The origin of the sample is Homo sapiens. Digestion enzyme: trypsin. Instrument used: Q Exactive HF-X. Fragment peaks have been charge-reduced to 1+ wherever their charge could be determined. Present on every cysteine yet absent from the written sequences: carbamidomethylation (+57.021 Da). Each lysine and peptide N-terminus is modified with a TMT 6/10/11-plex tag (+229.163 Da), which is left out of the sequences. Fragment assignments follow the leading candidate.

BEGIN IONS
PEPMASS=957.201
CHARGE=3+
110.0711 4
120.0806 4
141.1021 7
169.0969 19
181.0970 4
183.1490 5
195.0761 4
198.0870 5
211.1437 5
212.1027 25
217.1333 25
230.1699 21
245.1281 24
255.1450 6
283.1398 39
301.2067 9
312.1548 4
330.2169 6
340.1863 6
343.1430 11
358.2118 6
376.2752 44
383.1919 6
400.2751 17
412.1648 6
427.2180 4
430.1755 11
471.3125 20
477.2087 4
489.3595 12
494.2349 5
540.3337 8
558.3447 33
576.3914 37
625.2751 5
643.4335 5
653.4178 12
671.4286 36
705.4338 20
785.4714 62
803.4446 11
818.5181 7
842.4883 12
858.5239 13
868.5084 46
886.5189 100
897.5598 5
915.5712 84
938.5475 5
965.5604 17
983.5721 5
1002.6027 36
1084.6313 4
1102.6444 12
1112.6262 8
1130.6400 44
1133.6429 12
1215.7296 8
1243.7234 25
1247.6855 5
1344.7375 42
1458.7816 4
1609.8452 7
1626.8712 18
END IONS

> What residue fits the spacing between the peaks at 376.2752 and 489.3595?
Observed difference: 113.0843. Matching residue: leucine or isoleucine (L/I). Residue mass: 113.0841.

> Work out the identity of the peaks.
376.28: y1 +K
489.36: y2 +I
576.39: y3 +S
705.43: y4 +E
818.52: y5 +L
915.57: y6 +P
1002.60: y7 +S
1133.64: y8 +M
1247.69: y9 +N
1344.74: y10 +P
1458.78: y11 +N
1626.87: y13 +PA
301.21: b1 +A
400.28: b2 +V
471.31: b3 +A
558.34: b4 +S
671.43: b5 +L
785.47: b6 +N
886.52: b7 +T
983.57: b8 +P
1130.64: b9 +F
1243.72: b10 +I
897.56: y6-H2O
1609.85: y13-NH3
540.33: b4-H2O
653.42: b5-H2O
868.51: b7-H2O
965.56: b8-H2O
1112.63: b9-H2O
643.43: a5
858.52: a7
1102.64: a9
1215.73: a10
141.10: internal PA-CO
169.10: internal PA
183.15: internal IP-CO
211.14: internal IP
212.10: internal NP
217.13: internal PF-CO
245.13: internal PF
283.14: internal PAN
340.19: internal PLE
343.14: internal PNM
358.21: internal PFI
427.22: internal SPLE
430.18: internal PNMS
494.23: internal PANPN
625.28: internal PANPNM
120.08: F immonium
230.17: tag ion

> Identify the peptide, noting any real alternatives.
{"AVASLNTPFIPANPNMSPLESIK": 0.99}

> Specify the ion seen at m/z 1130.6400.
For m/z 1130.6400, the assignment is b9: the first 9 residues (AVASLNTPF), charge 1+.

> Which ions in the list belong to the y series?
y1, y2, y3, y4, y5, y6, y7, y8, y9, y10, y11 and y13.

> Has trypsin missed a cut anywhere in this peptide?
The peptide contains none.

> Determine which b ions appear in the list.
b1, b2, b3, b4, b5, b6, b7, b8, b9 and b10.